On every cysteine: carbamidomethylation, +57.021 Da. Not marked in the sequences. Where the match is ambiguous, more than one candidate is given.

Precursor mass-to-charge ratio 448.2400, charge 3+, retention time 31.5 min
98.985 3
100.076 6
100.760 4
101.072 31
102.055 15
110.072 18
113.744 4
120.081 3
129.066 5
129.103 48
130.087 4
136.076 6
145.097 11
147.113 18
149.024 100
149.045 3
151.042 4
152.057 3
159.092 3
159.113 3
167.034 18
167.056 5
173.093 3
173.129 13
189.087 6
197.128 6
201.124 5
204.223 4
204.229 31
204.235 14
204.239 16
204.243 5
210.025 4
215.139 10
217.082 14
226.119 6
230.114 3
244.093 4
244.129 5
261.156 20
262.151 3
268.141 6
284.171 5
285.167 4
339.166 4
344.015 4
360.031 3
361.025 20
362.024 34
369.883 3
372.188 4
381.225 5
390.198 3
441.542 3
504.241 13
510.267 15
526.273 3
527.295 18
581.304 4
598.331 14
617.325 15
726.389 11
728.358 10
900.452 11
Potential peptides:
* QRLEAQLNENK 99%
Intensity explained: 38%
Bond coverage: 8 of 10
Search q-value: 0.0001
Order not shown by the fragments: Q1-R2, L3-E4
Fragment ions:
* 129.103 = y1-H2O
* 101.072 = a1
* 261.156 = y2
* 527.295 = b4
* 147.113 = y1
* 617.325 = y5
* 102.055 = E immonium
* 510.267 = b4-NH3
* 598.331 = b5
* 504.241 = y4
* 726.389 = b6
* 728.358 = y6-NH3
* 268.141 = b2-NH3
* 381.225 = b3-NH3
* 244.129 = y2-NH3
* 130.087 = y1-NH3
* 581.304 = b5-NH3
* 372.188 = y3-H2O
* 285.167 = b2
* 390.198 = y3

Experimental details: The proteins underwent trypsin digestion. Spectra from Q Exactive.